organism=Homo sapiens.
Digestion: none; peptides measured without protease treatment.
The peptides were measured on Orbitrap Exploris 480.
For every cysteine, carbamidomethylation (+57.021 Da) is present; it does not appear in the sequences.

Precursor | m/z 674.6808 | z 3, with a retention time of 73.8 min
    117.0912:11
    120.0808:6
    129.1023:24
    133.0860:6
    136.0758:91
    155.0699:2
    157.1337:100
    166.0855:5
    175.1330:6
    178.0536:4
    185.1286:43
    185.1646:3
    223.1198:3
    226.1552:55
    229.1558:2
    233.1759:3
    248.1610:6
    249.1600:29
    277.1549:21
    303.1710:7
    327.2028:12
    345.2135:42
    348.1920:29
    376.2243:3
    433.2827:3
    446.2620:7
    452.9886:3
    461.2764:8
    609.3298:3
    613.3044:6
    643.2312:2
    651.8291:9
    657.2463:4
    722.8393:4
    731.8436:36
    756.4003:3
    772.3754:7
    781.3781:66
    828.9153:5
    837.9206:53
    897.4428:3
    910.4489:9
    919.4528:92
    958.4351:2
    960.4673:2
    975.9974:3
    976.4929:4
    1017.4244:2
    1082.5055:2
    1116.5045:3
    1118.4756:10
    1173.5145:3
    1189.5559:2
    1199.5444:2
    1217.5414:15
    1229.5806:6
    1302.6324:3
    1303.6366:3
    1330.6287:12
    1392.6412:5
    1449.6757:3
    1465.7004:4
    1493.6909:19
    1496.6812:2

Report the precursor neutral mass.
Result 2021.021 Da; calc: (m/z − 1.00728) × 3.

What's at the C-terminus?
T (threonine).

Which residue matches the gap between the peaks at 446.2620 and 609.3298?
Gap: 163.0678 | Match: tyrosine (Y) | Residue mass: 163.0633

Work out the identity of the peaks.
248.1610,y2 +KT
345.2135,y3 +P
446.2620,y4 +T
609.3298,y5 +Y
756.4003,y6 +F
651.8291,y11²⁺
731.8436,y12²⁺ +C
781.3781,y13²⁺ +V
837.9206,y14²⁺ +L
919.4528,y15²⁺ +Y
613.3044,y15³⁺
975.9974,y16²⁺ +L
185.1286,b2 +AL
348.1920,b3 +Y
461.2764,b4 +L
327.2028,y3-H2O
722.8393,y12-H2O²⁺
772.3754,y13-H2O²⁺
828.9153,y14-H2O²⁺
910.4489,y15-H2O²⁺
157.1337,a2
433.2827,a4
226.1552,int PK
249.1600,int LY-CO
277.1549,int LY
376.2243,int YLV
120.0808,imm(F)
136.0758,imm(Y)
976.4929,y16²⁺ isotope

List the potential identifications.
ALYLVCGERGFFYTPKT
Conf.: 99%